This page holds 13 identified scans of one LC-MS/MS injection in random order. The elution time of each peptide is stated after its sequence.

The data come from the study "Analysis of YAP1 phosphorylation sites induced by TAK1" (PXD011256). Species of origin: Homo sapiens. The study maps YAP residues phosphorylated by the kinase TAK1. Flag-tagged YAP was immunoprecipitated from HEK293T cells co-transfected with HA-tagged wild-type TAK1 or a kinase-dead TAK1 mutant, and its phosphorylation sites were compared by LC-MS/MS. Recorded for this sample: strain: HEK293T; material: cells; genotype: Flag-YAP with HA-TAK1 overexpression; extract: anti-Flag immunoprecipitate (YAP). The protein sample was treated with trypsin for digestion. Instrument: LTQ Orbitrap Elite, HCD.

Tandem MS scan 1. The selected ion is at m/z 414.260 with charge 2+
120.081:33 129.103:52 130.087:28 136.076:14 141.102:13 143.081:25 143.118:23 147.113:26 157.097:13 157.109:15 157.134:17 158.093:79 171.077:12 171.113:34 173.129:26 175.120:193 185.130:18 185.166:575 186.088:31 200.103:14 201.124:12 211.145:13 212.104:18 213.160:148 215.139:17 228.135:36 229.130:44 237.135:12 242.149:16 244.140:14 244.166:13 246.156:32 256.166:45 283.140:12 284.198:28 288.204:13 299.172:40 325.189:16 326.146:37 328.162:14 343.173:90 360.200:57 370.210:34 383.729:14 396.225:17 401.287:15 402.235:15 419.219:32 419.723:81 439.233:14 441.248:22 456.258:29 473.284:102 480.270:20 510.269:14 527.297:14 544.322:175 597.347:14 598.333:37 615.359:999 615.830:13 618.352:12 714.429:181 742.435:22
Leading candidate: IVAALNAR, near certain
Assignments: AA internal (143.081), VA-CO internal (143.118), y1-H2O (157.109), AL-CO internal (157.134), y1-NH3 (158.093), VA internal (171.113), y1 (175.120), AL internal (185.130), a2 (185.166), NA internal (186.088), b2 (213.160), LN internal (228.135), y2-NH3 (229.130), VAA internal (242.149), y2 (246.156), AAL internal (256.166), b3 (284.198), ALN internal (299.172), y3-NH3 (343.173), y3 (360.200), AALN internal (370.210), y4-NH3 (456.258), y4 (473.284), y5-NH3 (527.297), y5 (544.322), y6-NH3 (598.333), y6 (615.359), y7 (714.429)
Elution time: 19.7 minutes

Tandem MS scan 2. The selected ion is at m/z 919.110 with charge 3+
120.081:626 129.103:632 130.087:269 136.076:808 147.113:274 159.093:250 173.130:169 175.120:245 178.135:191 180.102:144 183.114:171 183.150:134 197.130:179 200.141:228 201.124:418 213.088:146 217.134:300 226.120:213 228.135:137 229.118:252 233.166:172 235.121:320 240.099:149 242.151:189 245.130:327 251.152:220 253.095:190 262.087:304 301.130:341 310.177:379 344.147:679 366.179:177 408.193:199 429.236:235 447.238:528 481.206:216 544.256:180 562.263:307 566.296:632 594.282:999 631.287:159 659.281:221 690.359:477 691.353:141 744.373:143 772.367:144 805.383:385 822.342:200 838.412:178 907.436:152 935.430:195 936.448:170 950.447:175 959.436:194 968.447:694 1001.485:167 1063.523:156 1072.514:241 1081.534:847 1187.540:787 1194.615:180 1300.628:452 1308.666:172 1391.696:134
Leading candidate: LDDIHPFYADLM(ox)NILYDKDHYK, near certain
Assignments: immonium F (120.081), y1-H2O (129.103), y1-NH3 (130.087), immonium Y (136.076), y1 (147.113), NI-CO internal (200.141), a2 (201.124), PF-CO internal (217.134), NI internal (228.135), b2 (229.118), HP internal (235.121), PF internal (245.130), IH internal (251.152), DH internal (253.095), M(ox)N internal (262.087), HY internal (301.130), y2 (310.177), b3 (344.147), DIH internal (366.179), PFY internal (408.193), y3 (447.238), DDIH internal (481.206), y4-H2O (544.256), y4 (562.263), a5 (566.296), b5 (594.282), y5 (690.359), b6 (691.353), y6 (805.383), b7 (838.412), y7-H2O (950.447), y7 (968.447), b8 (1001.485), y8-H2O (1063.523), b9 (1072.514), y8 (1081.534), b10 (1187.540), y9 (1194.615), b11 (1300.628), y10 (1308.666), y11-CH4SO (1391.696)
Elution time: 62.8 minutes

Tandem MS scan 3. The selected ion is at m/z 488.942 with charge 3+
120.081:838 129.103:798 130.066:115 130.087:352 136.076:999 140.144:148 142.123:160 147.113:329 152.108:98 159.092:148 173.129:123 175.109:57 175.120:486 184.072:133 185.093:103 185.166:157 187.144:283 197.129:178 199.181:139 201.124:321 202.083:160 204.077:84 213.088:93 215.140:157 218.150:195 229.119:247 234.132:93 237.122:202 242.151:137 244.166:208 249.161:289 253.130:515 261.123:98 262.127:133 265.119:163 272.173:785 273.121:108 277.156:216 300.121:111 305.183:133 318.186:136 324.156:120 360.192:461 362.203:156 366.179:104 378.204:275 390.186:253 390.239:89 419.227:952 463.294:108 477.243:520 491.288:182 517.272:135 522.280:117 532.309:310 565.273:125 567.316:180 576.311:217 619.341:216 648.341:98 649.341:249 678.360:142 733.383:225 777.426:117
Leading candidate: LTYLLQNSLGGSAK, near certain
Assignments: y1-H2O (129.103), y1-NH3 (130.087), immonium Y (136.076), y1 (147.113), GGS-H2O internal (184.072), a2 (187.144), b2-H2O (197.129), y2-NH3 (201.124), GGS internal (202.083), b2 (215.140), y2 (218.150), GGSA internal (273.121), y3 (305.183), b3-H2O (360.192), y4 (362.203), b3 (378.204), YLL internal (390.239), y5 (419.227), a4 (463.294), b4 (491.288), y6 (532.309), y7 (619.341), y8 (733.383)
Elution time: 49.3 minutes

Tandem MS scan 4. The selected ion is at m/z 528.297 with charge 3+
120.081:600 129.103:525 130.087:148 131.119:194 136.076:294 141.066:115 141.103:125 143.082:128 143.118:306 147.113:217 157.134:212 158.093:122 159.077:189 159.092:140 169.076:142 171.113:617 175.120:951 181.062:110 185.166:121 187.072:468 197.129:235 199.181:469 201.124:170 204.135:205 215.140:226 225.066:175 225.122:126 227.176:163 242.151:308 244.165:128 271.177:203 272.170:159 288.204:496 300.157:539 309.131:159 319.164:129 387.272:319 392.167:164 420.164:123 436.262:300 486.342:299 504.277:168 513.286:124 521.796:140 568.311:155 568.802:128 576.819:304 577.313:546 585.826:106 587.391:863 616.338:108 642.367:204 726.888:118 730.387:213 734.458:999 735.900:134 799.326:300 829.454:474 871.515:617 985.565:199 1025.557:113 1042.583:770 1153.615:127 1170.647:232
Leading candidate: LGELQGNHFTVVLR, near certain
Assignments: immonium F (120.081), a2 (143.118), y1-NH3 (158.093), GE-CO internal (159.077), b2 (171.113), y1 (175.120), GE internal (187.072), TV internal (201.124), LQ internal (242.151), y2-NH3 (271.177), y2 (288.204), b3 (300.157), GNH internal (309.131), y3 (387.272), y7²⁺ (436.262), y4 (486.342), y9-NH3²⁺ (513.286), y9²⁺ (521.796), y10-H2O²⁺ (576.819), y10-NH3²⁺ (577.313), y10²⁺ (585.826), y5 (587.391), y11²⁺ (642.367), y13-NH3²⁺ (726.888), y6 (734.458), y7 (871.515), y8 (985.565), y9-NH3 (1025.557), y9 (1042.583), y10-NH3 (1153.615), y10 (1170.647)
Elution time: 47.8 minutes

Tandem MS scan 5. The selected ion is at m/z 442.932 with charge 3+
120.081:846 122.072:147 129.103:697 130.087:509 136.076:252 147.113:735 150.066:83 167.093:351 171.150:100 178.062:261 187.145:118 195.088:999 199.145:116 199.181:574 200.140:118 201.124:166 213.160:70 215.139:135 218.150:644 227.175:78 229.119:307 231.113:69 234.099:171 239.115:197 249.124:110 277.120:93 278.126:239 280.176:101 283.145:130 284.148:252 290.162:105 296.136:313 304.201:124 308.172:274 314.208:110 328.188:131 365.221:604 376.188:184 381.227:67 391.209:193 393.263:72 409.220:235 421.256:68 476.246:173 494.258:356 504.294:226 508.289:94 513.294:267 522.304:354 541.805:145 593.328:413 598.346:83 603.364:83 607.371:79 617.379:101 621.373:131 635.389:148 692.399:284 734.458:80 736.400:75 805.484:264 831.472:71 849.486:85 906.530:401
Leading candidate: LLGHTLVVEFAK, near certain
Assignments: immonium F (120.081), y1-H2O (129.103), y1-NH3 (130.087), y1 (147.113), GH-CO internal (167.093), VV-CO internal (171.150), TL-CO internal (187.145), GH internal (195.088), VV internal (199.145), a2 (199.181), y2-H2O (200.140), y2-NH3 (201.124), LV internal (213.160), TL internal (215.139), y2 (218.150), b2 (227.175), VE internal (229.119), HT internal (239.115), EF-CO internal (249.124), EF internal (277.120), GHT-H2O internal (278.126), GHT internal (296.136), LGH internal (308.172), TLV internal (314.208), VVE internal (328.188), y3 (365.221), VEF internal (376.188), a4 (393.263), LGHT internal (409.220), b4 (421.256), y4-H2O (476.246), y4 (494.258), b5-H2O (504.294), y9-H2O²⁺ (513.294), b5 (522.304), y10-H2O²⁺ (541.805), y5 (593.328), y11-H2O²⁺ (598.346), b6-H2O (617.379), b6 (635.389), y6 (692.399), b7 (734.458), y7 (805.484), y8 (906.530)
Elution time: 49.1 minutes

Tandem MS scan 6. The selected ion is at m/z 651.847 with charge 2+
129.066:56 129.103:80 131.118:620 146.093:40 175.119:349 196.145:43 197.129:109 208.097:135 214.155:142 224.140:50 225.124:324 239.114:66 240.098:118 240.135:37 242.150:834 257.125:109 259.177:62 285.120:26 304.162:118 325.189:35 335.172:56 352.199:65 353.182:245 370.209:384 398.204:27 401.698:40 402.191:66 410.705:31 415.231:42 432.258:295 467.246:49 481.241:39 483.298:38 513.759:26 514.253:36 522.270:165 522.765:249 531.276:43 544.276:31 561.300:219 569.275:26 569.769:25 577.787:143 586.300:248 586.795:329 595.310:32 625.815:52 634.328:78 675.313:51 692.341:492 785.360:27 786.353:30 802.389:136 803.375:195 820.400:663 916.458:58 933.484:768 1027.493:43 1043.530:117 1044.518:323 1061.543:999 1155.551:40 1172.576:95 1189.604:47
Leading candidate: LQQLQMEKER, near certain
Assignments: y1 (175.119), a2 (214.155), b2-H2O (224.140), b2-NH3 (225.124), b2 (242.150), QQ internal (257.125), y2 (304.162), b3-H2O (352.199), b3-NH3 (353.182), b3 (370.209), y6-H2O²⁺ (401.698), y6-NH3²⁺ (402.191), y6²⁺ (410.705), y3-NH3 (415.231), y3 (432.258), y7²⁺ (467.246), b4 (483.298), y8-H2O²⁺ (522.270), y8-NH3²⁺ (522.765), y8²⁺ (531.276), y4-NH3 (544.276), y4 (561.300), y9-H2O²⁺ (586.300), y9-NH3²⁺ (586.795), y9²⁺ (595.310), y5-NH3 (675.313), y5 (692.341), y6-H2O (802.389), y6-NH3 (803.375), y6 (820.400), y7-NH3 (916.458), y7 (933.484), y8-H2O (1043.530), y8-NH3 (1044.518), y8 (1061.543), y9-NH3 (1172.576), y9 (1189.604)
Elution time: 16.6 minutes

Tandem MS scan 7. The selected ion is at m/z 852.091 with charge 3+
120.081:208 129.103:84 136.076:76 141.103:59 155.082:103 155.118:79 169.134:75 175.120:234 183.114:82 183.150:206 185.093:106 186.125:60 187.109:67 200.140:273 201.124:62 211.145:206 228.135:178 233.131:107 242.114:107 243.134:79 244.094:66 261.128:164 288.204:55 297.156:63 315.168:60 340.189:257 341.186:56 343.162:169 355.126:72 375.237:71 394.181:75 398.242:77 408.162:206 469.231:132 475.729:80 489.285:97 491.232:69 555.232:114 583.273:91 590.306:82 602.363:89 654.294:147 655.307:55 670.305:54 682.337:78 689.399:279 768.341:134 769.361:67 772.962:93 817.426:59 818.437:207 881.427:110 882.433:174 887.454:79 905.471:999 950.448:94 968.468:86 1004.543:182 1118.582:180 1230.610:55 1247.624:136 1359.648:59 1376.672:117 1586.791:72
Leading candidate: M(ox)LM(ox)FVNISPLEENVSESLNSLR, near certain
Assignments: immonium F (120.081), y1 (175.120), IS-H2O internal (183.114), PL-CO internal (183.150), SP internal (185.093), VS internal (187.109), NI-CO internal (200.140), IS internal (201.124), PL internal (211.145), NI internal (228.135), a2 (233.131), LE internal (243.134), EN internal (244.094), b2 (261.128), y2 (288.204), NIS-H2O internal (297.156), NIS internal (315.168), PLE internal (340.189), ENV internal (343.162), y3 (375.237), M(ox)FV internal (394.181), b3 (408.162), PLEE internal (469.231), y4 (489.285), b4-CH4SO (491.232), b4 (555.232), PLEEN internal (583.273), b5-CH4SO (590.306), y5 (602.363), b5 (654.294), PLEENV internal (682.337), y6 (689.399), b6 (768.341), b7-CH4SO (817.426), y7 (818.437), b7 (881.427), y8-H2O (887.454), y8 (905.471), b8-H2O (950.448), b8 (968.468), y9 (1004.543), y10 (1118.582), y11-NH3 (1230.610), y11 (1247.624), y12-NH3 (1359.648), y12 (1376.672), y14 (1586.791)
Elution time: 69.1 minutes

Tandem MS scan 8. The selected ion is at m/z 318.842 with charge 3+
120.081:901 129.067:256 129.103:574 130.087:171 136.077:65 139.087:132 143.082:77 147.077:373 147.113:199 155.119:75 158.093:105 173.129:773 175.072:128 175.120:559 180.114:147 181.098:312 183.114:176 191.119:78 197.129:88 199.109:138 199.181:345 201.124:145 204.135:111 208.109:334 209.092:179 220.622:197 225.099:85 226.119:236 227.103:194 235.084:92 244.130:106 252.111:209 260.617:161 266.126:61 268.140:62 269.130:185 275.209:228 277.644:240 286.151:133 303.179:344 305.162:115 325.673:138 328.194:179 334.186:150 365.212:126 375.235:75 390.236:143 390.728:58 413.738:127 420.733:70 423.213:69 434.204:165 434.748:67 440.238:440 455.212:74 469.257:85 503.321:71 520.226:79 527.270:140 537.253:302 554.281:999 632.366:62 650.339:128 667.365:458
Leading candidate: SSLINHQR, near certain
Assignments: a2 (147.077), y1-NH3 (158.093), b2 (175.072), y1 (175.120), y3²⁺ (220.622), y4-NH3²⁺ (269.130), y4²⁺ (277.644), y2-NH3 (286.151), y2 (303.179), y5-NH3²⁺ (325.673), y5²⁺ (334.186), y6²⁺ (390.728), y3-NH3 (423.213), y3 (440.238), y4-NH3 (537.253), y4 (554.281), y5-NH3 (650.339), y5 (667.365)
Elution time: 6.5 minutes

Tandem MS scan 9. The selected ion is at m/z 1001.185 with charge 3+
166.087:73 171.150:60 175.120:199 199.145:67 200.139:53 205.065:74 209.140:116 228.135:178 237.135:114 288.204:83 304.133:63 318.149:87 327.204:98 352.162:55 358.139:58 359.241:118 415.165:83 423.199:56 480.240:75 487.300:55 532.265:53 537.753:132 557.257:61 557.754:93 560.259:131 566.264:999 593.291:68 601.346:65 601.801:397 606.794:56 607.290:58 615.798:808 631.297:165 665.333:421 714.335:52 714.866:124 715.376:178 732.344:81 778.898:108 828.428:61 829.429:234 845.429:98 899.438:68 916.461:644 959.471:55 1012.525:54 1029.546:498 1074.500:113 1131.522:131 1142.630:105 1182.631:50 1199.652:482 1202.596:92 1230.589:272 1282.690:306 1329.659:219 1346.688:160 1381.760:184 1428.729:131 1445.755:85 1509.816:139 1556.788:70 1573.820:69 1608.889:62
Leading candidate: HVDAHATLNDGVVVQVM(ox)GLLSNNNQALR, near certain
Assignments: VV-CO internal (171.150), y1 (175.120), VV internal (199.145), LN-CO internal (200.139), M(ox)G internal (205.065), a2 (209.140), LN internal (228.135), b2 (237.135), y2 (288.204), VM(ox)G internal (304.133), M(ox)GL internal (318.149), VVQ internal (327.204), b3 (352.162), y3 (359.241), b4 (423.199), b9²⁺ (480.240), y4 (487.300), a5 (532.265), b10²⁺ (537.753), b11-H2O²⁺ (557.257), b11-NH3²⁺ (557.754), b5 (560.259), b11²⁺ (566.264), y5 (601.346), b12-H2O²⁺ (606.794), b12-NH3²⁺ (607.290), b12²⁺ (615.798), b6 (631.297), b13²⁺ (665.333), b7-H2O (714.335), b14²⁺ (714.866), b7 (732.344), b15²⁺ (778.898), b16²⁺ (828.428), y7 (829.429), b8 (845.429), y8-NH3 (899.438), y8 (916.461), b9 (959.471), y9-NH3 (1012.525), y9 (1029.546), b10 (1074.500), b11 (1131.522), y10 (1142.630), y11-NH3 (1182.631), y11 (1199.652), a12 (1202.596), b12 (1230.589), y12-CH4SO (1282.690), b13 (1329.659), y12 (1346.688), y13-CH4SO (1381.760), b14 (1428.729), y13 (1445.755), y14-CH4SO (1509.816), b15 (1556.788), y14 (1573.820), y15-CH4SO (1608.889)
Elution time: 60.4 minutes

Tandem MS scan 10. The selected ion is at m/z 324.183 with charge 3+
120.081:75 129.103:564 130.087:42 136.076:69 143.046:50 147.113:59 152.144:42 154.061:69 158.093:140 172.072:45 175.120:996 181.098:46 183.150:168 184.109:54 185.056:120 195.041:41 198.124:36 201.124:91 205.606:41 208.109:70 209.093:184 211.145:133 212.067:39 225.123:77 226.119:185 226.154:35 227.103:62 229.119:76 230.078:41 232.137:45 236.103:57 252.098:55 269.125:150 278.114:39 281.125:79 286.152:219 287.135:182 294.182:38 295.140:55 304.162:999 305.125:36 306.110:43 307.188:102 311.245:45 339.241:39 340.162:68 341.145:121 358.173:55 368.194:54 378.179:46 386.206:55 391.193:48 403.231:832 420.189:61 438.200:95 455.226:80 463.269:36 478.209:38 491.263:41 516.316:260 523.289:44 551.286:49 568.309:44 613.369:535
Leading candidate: DNKPLVER, near certain
Assignments: y1-NH3 (158.093), y1 (175.120), PL-CO internal (183.150), VE-CO internal (201.124), PL internal (211.145), b2-H2O (212.067), KP internal (226.154), VE internal (229.119), b2 (230.078), y2-H2O (286.152), y2-NH3 (287.135), y2 (304.162), y5²⁺ (307.188), KPL internal (339.241), b3-H2O (340.162), b3-NH3 (341.145), b3 (358.173), y3-NH3 (386.206), y3 (403.231), b4-NH3 (438.200), b4 (455.226), y4 (516.316), b5-NH3 (551.286), b5 (568.309), y5 (613.369)
Elution time: 7.6 minutes

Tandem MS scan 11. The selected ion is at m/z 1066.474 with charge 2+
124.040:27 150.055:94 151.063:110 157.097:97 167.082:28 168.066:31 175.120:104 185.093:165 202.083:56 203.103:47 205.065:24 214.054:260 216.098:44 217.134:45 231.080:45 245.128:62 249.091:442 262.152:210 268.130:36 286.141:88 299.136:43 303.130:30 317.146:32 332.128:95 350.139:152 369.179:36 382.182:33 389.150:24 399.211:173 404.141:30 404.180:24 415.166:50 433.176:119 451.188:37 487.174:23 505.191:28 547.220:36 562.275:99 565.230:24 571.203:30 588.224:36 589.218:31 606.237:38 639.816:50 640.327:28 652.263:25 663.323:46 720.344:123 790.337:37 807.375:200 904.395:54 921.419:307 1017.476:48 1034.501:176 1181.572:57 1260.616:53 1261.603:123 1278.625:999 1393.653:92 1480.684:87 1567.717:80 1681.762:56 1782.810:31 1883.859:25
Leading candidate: TM(ox)TTNSSDPFLNSGTYHSR, near certain
Assignments: y1 (175.120), b2-CH4SO (185.093), NS internal (202.083), TT internal (203.103), TN internal (216.098), PF-CO internal (217.134), b2-H2O (231.080), PF internal (245.128), b2 (249.091), y2 (262.152), b3-CH4SO (286.141), TTN-H2O internal (299.136), TNS internal (303.130), TTN internal (317.146), b3-H2O (332.128), b3 (350.139), y3-NH3 (382.182), y3 (399.211), NSSD internal (404.141), TTNS internal (404.180), b4-H2O (433.176), b4 (451.188), b5-H2O (547.220), y4 (562.275), b5 (565.230), y11²⁺ (639.816), b6 (652.263), y5 (663.323), y6 (720.344), y7 (807.375), y8-NH3 (904.395), y8 (921.419), y9-NH3 (1017.476), y9 (1034.501), y10 (1181.572), y11-H2O (1260.616), y11-NH3 (1261.603), y11 (1278.625), y12 (1393.653), y13 (1480.684), y14 (1567.717), y15 (1681.762), y16 (1782.810), y17 (1883.859)
Elution time: 31.9 minutes

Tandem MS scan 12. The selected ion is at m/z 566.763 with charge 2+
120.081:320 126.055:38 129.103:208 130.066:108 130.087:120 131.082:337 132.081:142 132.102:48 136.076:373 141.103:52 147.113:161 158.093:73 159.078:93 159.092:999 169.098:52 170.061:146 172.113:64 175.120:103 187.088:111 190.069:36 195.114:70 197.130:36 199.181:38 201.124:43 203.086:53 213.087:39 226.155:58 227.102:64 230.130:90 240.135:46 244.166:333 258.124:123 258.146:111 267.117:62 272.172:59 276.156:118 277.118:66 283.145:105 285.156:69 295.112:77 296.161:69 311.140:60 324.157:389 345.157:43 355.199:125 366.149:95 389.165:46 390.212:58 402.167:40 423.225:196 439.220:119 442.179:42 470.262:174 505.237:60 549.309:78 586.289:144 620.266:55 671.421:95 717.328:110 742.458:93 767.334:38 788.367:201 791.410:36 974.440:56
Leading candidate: SAWAMYFEK, near certain
Assignments: immonium F (120.081), y1-H2O (129.103), y1-NH3 (130.087), a2 (131.082), immonium Y (136.076), y1 (147.113), b2 (159.078), immonium W (159.092), AM internal (203.086), AW-CO internal (230.130), AW internal (258.124), y2-H2O (258.146), MY-CO internal (267.117), y2 (276.156), FE internal (277.118), YF-CO internal (283.145), MY internal (295.112), YF internal (311.140), b3 (345.157), AMY internal (366.149), WAM internal (389.165), y3 (423.225), MYF internal (442.179), y4 (586.289), y5 (717.328), y6 (788.367), y7 (974.440)
Elution time: 55.8 minutes

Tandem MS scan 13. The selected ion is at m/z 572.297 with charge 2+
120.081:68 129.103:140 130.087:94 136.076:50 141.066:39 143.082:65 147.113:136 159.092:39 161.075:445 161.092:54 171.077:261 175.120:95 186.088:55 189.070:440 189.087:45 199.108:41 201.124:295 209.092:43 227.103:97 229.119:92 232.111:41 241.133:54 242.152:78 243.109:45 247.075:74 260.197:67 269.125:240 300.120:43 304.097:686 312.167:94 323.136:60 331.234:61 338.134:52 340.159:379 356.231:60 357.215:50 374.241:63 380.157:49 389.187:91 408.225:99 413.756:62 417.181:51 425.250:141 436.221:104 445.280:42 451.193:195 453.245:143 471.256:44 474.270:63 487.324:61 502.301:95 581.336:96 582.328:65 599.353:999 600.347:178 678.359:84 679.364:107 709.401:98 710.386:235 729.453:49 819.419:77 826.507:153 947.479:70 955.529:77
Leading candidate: GMDLQPGNALK, near certain
Assignments: y1-H2O (129.103), y1-NH3 (130.087), y1 (147.113), a2 (161.075), NA internal (186.088), b2 (189.070), DL-CO internal (201.124), DL internal (229.119), LQ internal (242.152), GNA internal (243.109), MD internal (247.075), y2 (260.197), PGN internal (269.125), b3 (304.097), y3 (331.234), a4 (389.187), b4 (417.181), y4 (445.280), PGNAL internal (453.245), y5 (502.301), y6-NH3 (582.328), y6 (599.353), y7-NH3 (710.386), y9 (955.529)
Elution time: 35.3 minutes